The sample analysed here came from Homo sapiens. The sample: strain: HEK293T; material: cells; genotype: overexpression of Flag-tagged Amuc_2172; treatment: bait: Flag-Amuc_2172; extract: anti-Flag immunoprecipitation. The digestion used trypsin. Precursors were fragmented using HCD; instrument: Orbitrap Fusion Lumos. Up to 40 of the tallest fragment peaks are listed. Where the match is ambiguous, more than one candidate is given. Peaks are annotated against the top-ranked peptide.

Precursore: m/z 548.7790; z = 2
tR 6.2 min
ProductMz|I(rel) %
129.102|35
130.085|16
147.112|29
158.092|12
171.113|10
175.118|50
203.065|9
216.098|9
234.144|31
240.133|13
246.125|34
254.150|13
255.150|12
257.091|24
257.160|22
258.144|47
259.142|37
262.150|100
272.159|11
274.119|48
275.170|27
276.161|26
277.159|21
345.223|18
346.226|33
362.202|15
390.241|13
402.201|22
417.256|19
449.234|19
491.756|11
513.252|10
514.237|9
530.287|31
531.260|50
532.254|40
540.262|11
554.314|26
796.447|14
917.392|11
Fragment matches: 175.118 (y1) | 554.314 (y5) | 417.256 (y4) | 796.447 (y7) | 158.092 (y1-NH3) | 491.756 (y9++) | 540.262 (precursor-NH3++)
Likeliest peptide: NGEELHGGKR (highly likely, 90%)
Modified residues: none; Chemical formula: C44H73N17O16; Calculated mass: 1095.5421 Da; Precursor error: +1.2 ppm; Stretches of unproven order: G2-E3, E4-L5, G7-K9